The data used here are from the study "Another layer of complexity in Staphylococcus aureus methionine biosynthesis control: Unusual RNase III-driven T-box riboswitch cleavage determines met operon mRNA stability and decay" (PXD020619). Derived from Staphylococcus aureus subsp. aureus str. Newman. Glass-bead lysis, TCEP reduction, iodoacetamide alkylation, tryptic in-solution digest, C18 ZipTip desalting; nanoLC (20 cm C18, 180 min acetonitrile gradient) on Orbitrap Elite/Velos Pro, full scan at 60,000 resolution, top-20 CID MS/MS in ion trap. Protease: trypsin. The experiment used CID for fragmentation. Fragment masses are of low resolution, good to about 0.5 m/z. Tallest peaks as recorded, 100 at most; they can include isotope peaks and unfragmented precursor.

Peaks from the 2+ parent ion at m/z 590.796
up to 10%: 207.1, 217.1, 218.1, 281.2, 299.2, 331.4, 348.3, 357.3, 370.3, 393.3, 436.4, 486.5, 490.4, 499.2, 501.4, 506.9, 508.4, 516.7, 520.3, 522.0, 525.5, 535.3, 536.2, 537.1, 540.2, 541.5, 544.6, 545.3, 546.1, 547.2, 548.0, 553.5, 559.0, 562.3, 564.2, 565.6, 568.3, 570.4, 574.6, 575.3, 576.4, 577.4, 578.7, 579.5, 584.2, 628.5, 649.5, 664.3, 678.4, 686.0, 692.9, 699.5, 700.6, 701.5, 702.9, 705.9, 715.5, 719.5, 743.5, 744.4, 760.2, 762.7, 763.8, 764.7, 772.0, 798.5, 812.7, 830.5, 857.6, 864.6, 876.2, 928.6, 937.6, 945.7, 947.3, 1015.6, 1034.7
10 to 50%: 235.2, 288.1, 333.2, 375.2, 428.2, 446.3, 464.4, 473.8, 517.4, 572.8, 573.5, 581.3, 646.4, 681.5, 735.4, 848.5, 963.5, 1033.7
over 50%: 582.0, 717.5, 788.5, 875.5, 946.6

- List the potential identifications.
  FSASAAEAIDAK, 0.99

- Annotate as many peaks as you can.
  333.2 [y3] | 517.4 [y5] | 646.4 [y6] | 717.5 [y7] | 788.5 [y8] | 875.5 [y9] | 946.6 [y10] | 473.8 [y10++] | 1033.7 [y11] | 235.2 [b2] | 393.3 [b4] | 464.4 [b5] | 535.3 [b6] | 664.3 [b7] | 735.4 [b8] | 848.5 [b9] | 963.5 [b10] | 628.5 [y6-H2O] | 699.5 [y7-H2O] | 857.6 [y9-H2O] | 928.6 [y10-H2O] | 1015.6 [y11-H2O] | 217.1 [b2-H2O] | 288.1 [b3-H2O] | 375.2 [b4-H2O] | 830.5 [b9-H2O] | 207.1 [a2] | 436.4 [a5] | 446.3 [y4 or b5-H2O] | 582.0 [precursor-H2O++] | 1034.7 [y11 isotope]

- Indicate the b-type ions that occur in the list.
  b2, b4, b5, b6, b7, b8, b9 and b10.

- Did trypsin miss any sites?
  Missed sites: 0.